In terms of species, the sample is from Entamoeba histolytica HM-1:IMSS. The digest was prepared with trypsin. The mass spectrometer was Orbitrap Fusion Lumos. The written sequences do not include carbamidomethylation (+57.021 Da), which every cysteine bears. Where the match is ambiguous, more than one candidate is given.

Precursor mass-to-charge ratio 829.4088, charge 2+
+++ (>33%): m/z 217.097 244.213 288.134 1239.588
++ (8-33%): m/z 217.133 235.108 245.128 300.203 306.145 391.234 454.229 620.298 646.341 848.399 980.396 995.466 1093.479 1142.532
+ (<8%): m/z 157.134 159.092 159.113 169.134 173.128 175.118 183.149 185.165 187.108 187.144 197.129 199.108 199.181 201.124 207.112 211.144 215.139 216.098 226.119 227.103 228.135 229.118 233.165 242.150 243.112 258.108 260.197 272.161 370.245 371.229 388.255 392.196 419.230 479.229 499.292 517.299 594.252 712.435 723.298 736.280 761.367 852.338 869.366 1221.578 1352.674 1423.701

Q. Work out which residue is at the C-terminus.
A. Lysine, written K.

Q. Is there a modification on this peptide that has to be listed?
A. None to report.

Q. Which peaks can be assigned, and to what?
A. 260.197 [y2], 388.255 [y3], 517.299 [y4], 646.341 [y5], 761.367 [y6], 848.399 [y7], 995.466 [y8], 1142.532 [y9], 1239.588 [y10], 620.298 [y10++], 1352.674 [y11], 1423.701 [y12], 235.108 [b2], 306.145 [b3], 419.230 [b4], 370.245 [y3-H2O], 371.229 [y3-NH3], 499.292 [y4-H2O], 1221.578 [y10-H2O], 217.097 [b2-H2O], 288.134 [b3-H2O], 207.112 [a2], 391.234 [a4], 183.149 [int LP-CO], 211.144 [int LP], 217.133 [int PF-CO], 242.150 [int QI], 245.128 [int PF], 258.108 [int EQ], 272.161 [int SAL], 392.196 [int PFF], 479.229 [int PFFS], 594.252 [int PFFSD], 723.298 [int PFFSDE]

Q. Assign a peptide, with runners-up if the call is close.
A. FSALPFFSDEEQIK (confidence 99%)